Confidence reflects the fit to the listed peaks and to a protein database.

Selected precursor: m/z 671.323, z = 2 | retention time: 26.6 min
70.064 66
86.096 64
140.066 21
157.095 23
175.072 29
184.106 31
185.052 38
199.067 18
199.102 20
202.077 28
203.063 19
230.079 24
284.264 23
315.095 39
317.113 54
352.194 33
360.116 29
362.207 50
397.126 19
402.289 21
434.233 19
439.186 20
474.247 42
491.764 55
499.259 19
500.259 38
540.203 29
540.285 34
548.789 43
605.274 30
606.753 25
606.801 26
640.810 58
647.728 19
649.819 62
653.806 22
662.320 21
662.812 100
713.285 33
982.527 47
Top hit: (carb)-SDNPTATLHTNK
Probability: 0.30
Fragment ions:
ion	m/z
precursor-NH3++	662.812
imm. P	70.064
imm. L/I	86.096
y9++	491.764
y3	362.207
y9	982.527
y10++	548.789
y10-NH3++	540.285
internal-TLH	352.194
b7-NH3	713.285
b3	360.116
b5-H2O	540.203
precursor-H2O++	662.320
y8-H2O++	434.233
y4	499.259

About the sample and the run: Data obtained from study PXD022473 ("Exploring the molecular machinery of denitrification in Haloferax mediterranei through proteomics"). Organism: Haloferax mediterranei ATCC 33500. Recorded for this sample: strain: R-4 (ATCC 33500); material: membrane fraction (detergent micelles); genotype: wild type; treatment: anaerobic with 50 mM nitrate (denitrifying); time: 6 days anaerobic incubation; medium: 20% salt water with 0.5% yeast extract; extract: Triton X-100 solubilised membrane proteins; method: reversed-phase peptide LC, positive ESI QTOF, Auto MS/MS. Digestion: trypsin. Fragmentation used: CID.